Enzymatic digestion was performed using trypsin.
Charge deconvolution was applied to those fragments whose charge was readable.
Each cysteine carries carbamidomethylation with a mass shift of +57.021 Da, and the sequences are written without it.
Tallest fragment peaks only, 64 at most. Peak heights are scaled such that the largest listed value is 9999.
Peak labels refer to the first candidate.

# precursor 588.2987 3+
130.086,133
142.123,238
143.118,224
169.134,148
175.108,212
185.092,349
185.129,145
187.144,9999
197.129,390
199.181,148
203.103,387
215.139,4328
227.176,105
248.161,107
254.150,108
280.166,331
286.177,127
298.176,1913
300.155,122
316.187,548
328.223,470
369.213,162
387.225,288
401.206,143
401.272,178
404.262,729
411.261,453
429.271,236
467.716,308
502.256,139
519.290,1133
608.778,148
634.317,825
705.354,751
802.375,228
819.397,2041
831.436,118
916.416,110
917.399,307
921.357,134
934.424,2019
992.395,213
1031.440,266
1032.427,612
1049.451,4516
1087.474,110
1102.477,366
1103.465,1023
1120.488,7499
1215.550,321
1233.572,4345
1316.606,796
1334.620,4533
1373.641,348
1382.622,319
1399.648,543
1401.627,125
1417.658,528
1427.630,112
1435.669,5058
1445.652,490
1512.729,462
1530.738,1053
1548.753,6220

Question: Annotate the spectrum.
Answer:
y2 +TK	248.16
y3 +R	404.26
y4 +D	519.29
y5 +D	634.32
y6 +A	705.35
y7 +N	819.40
y8 +D	934.42
y8++	467.72
y9 +D	1049.45
y10 +A	1120.49
y11 +L	1233.57
y12 +T	1334.62
y13 +T	1435.67
y14 +L	1548.75
b2 +TL	215.14
b3 +L	328.22
b4 +T	429.27
y1-NH3	130.09
y7-NH3	802.38
y8-H2O	916.42
y8-NH3	917.40
y9-H2O	1031.44
y9-NH3	1032.43
y10-H2O	1102.48
y10-NH3	1103.47
y11-NH3++	608.78
y12-H2O	1316.61
y13-H2O	1417.66
y14-H2O	1530.74
b2-H2O	197.13
b4-H2O	411.26
a2	187.14
int TT-CO	175.11
int TT-H2O	185.09
int LA	185.13
int LL-CO	199.18
int TT	203.10
int LL	227.18
int TLA	286.18
int LTT-H2O	298.18
int LAD	300.16
int LTT	316.19
int TTLA	387.23
int TLAD	401.21

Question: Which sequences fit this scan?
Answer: TLLTTLADDNADDRTK, near certain, 99%